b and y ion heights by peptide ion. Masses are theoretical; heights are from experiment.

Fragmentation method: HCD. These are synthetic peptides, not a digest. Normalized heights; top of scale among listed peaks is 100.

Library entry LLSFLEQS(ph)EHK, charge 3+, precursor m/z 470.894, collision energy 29
950.398: 22 y7
837.314: 12 y6
592.753: 10 y9^2
475.703: 13 y7^2
284.172: 25 y2
227.175: 27 b2
207.111: 100 y3^2
147.113: 27 y1

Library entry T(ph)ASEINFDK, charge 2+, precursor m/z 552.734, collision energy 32
923.447: 16 y8
852.410: 50 y7
765.378: 38 y6
636.335: 100 y5
523.251: 91 y4
409.208: 36 y3
262.140: 41 y2
253.058: 5 b2
147.113: 73 y1

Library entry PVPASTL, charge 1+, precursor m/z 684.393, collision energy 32
587.340: 4 y6
553.298: 2 b6
488.271: 100 y5
452.250: 15 b5
391.219: 2 y4
365.218: 6 b4
320.182: 8 y3
294.181: 2 b3
233.150: 3 y2
197.128: 9 b2

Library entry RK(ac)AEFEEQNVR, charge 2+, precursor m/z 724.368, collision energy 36
1291.628: 75 y10
1174.549: 25 b9
1121.522: 100 y9
1060.506: 58 b8
932.447: 69 b7
921.442: 18 y7
803.405: 84 b6
674.362: 48 b5
645.331: 52 y5
527.294: 24 b4
516.289: 23 y4
175.119: 78 y1

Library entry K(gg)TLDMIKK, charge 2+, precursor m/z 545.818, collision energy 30
944.523: 16 b7
848.491: 75 y7
816.428: 83 b6
747.443: 100 y6
703.344: 31 b5
634.359: 36 y5
572.304: 29 b4
519.332: 40 y4
457.277: 19 b3
388.292: 21 y3
344.193: 26 b2
275.208: 80 y2
147.113: 84 y1

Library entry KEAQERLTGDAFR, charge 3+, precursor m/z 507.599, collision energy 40
779.405: 14 y7
696.847: 100 y12^2
666.321: 20 y6
632.326: 79 y11^2
596.807: 11 y10^2
565.273: 16 y5
564.786: 2 b10^2
532.778: 7 y9^2
508.251: 4 y4
468.257: 12 y8^2
393.224: 65 y3
371.696: 1 b6^2
322.187: 4 y2
258.145: 3 b2
175.119: 39 y1

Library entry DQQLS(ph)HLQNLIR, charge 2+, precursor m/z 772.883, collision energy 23
1370.646: 25 b11
1060.530: 27 y8
1030.435: 18 b8
902.377: 16 b7
893.532: 19 y7
756.473: 15 y6
715.369: 100 y11^2
651.340: 20 y10^2
643.389: 29 y5
515.330: 28 y4
485.235: 12 b4
401.287: 13 y3
372.151: 22 b3
288.203: 13 y2
244.093: 12 b2
175.119: 36 y1

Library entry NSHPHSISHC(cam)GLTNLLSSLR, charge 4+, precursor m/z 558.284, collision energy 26
903.526: 1 y8
828.389: 46 b15^2
802.478: 3 y7
771.847: 77 b14^2
714.826: 6 b13^2
688.435: 5 y6
664.302: 9 b12^2
631.332: 2 y17^3
619.300: 2 b17^3
607.760: 2 b11^2
575.351: 41 y5
552.595: 6 b15^3
514.900: 15 b14^3
499.234: 1 b9^2
476.886: 3 b13^3
462.267: 100 y4
452.267: 1 y8^2
443.204: 1 b12^3
375.235: 10 y3
339.141: 5 b3
288.179: 3 y5^2
231.637: 2 y4^2
175.119: 2 y1

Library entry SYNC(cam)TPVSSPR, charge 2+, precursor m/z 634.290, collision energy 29
1017.478: 24 y9
903.435: 23 y8
743.405: 30 y7
642.357: 100 y6
626.224: 1 b5
545.304: 4 y5
525.176: 4 b4
509.243: 3 y9^2
446.236: 13 y4
365.146: 8 b3
359.204: 7 y3
321.682: 4 y6^2
272.172: 7 y2
251.103: 15 b2
175.119: 2 y1

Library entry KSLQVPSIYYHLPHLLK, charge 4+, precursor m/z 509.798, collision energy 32
1183.662: 16 y9
1020.599: 20 y8
857.536: 30 y7
853.514: 3 b8
740.919: 88 y12^2
740.430: 11 b7
720.477: 31 y6
692.393: 41 y11^2
658.854: 3 b11^2
648.877: 21 y10^2
607.393: 100 y5
592.335: 32 y9^2
556.345: 46 b5
510.803: 16 y8^2
510.340: 14 y4
494.282: 35 y12^3
457.277: 79 b4
429.271: 18 y7^2
395.226: 44 y9^3
373.281: 17 y3
360.742: 2 y6^2
329.218: 13 b3
304.200: 4 y5^2
260.197: 22 y2
229.142: 12 b4^2
216.134: 4 b2
147.113: 18 y1

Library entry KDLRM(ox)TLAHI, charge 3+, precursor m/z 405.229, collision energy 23
543.292: 100 y9^2
541.792: 50 b9^2
485.779: 28 y8^2
473.263: 28 b8^2
429.237: 11 y7^2
340.198: 6 y3
269.161: 11 y2
132.102: 17 y1

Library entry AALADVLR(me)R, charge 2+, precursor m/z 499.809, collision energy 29
856.536: 2 y7
824.499: 19 b8
743.452: 11 y6
654.382: 3 b7
557.388: 9 y4
541.298: 6 b6
464.290: 14 y8^2
458.320: 4 y3
442.230: 8 b5
428.772: 26 y7^2
372.230: 10 y6^2
345.236: 2 y2
336.711: 6 y5^2
327.203: 4 b4
279.198: 100 y4^2
256.166: 24 b3
175.119: 41 y1
143.081: 13 b2